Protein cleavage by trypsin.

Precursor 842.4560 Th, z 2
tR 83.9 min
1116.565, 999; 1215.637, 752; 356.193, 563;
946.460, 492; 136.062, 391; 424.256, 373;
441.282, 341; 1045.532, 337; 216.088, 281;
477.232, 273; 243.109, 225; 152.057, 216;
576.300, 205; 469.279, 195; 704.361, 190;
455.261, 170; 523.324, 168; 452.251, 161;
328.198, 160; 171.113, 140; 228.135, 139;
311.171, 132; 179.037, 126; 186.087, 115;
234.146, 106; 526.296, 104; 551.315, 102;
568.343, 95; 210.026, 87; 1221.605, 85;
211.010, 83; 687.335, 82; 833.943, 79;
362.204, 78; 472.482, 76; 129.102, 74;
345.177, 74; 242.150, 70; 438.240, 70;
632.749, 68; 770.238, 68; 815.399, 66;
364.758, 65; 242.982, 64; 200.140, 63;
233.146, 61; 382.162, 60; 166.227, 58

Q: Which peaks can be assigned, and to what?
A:
234.146	y2
362.204	y3
477.232	y4
576.300	y5
704.361	y6
946.460	y8
1045.532	y9
1116.565	y10
1215.637	y11
171.113	b2
242.150	b3
356.193	b4
469.279	b5
568.343	b6
129.102	y1-H2O
345.177	y3-NH3
687.335	y6-NH3
815.399	y7-NH3
452.251	b5-NH3
551.315	b6-NH3
328.198	a4
441.282	a5
833.943	prec-NH3²⁺
186.087	internal AN
200.140	internal NI-CO
228.135	internal NI
243.109	internal NQ

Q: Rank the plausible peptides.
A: LGANIVAVNQQVDQSK 99%

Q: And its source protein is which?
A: Ferrichrome-binding periplasmic protein (fhuD2, A0A9N8IIC6), residues 64 to 79 (not unique: other genes encoding it, 4).

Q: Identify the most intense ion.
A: That's y10 at m/z 1116.565, in other words the last 10 residues (AVNQQVDQSK), charge 1+.

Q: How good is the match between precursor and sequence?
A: We calculate m/z 842.4549, so the error is +1.4 ppm.

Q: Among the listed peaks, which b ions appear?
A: b2, b3, b4, b5 and b6.